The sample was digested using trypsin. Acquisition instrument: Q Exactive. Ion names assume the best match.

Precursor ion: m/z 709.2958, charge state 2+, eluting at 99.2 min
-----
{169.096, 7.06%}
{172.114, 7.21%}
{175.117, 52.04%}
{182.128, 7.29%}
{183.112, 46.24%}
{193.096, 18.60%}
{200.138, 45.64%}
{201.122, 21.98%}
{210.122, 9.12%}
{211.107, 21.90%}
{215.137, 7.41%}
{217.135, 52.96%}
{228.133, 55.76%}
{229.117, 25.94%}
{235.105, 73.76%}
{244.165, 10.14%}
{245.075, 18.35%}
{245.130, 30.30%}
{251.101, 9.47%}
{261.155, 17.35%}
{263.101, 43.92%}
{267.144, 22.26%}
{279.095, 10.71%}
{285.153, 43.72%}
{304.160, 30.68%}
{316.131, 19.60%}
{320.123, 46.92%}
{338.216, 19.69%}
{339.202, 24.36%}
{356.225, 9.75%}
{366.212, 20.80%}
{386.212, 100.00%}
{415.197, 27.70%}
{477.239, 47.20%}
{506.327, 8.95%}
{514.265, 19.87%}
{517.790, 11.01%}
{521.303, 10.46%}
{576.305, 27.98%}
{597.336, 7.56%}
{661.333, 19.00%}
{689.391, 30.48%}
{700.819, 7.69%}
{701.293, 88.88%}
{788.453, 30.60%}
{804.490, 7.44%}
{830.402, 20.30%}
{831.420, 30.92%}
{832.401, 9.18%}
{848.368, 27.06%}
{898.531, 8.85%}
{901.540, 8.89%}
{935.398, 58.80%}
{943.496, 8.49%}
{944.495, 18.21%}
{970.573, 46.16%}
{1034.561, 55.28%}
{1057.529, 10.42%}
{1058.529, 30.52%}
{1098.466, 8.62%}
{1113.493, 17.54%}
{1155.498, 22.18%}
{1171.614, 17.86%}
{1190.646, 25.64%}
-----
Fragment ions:
  175.117 y_1
  235.105 a_2
  263.101 b_2
  320.123 b_3
  386.212 y_4
  701.293 y_7
  848.368 y_8
  935.398 y_9
  1098.466 y_10
  1155.498 y_11
Interpretation: DFGYSFPCDGPGR (prob. 99%)
Modified residues: none
Molecular formula: C63H84N16O20S
Backbone bonds with an ion: 7 of 12
Observed mass: 1416.577 Da